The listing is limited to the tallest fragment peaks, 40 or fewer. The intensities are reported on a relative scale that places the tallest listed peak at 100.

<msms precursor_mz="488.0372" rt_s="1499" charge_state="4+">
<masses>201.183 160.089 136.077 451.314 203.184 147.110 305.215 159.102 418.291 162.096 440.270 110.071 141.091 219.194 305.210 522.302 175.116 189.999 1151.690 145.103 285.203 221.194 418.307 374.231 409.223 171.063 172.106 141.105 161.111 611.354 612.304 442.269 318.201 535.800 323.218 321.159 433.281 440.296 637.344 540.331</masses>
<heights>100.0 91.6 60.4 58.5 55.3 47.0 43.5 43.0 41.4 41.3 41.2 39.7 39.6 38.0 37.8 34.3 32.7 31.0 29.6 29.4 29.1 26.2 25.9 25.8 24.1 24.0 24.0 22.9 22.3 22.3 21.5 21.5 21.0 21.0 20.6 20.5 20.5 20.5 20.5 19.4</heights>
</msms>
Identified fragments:
m/z 175.116: y1
m/z 409.223: y3
m/z 522.302: y4
m/z 1151.690: b5
m/z 321.159: y2-NH3
m/z 136.077: Y immonium
m/z 305.210: tag ion
Likeliest peptide: [iTRAQ8plex]-SK[iTRAQ8plex]TPEIYLAYR [0.90]
Modifications: an iTRAQ 8-plex tag on the N-terminus and an iTRAQ 8-plex tag on K2
Formula: C76[13C]14H145N21[15N]2O24
Bonds covered: 4 of 10
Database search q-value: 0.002
Stretches of unproven order: S1-E5, I6-Y7, A9-Y10

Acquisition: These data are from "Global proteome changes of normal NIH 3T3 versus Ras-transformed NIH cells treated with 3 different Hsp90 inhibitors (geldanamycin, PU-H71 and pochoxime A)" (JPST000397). Sample: Mus musculus. Recorded for this sample: material: cultured fibroblast cells; time: 24 h treatment; medium: DMEM with 10% fetal bovine serum; mixed in run: normal NIH-3T3 and Ras-transformed NIH-3T3 cells treated with vehicle (DMSO), geldanamycin, PU-H71 or pochoxime A. Enzyme: trypsin. What were the spectra measured on? TripleTOF 5600.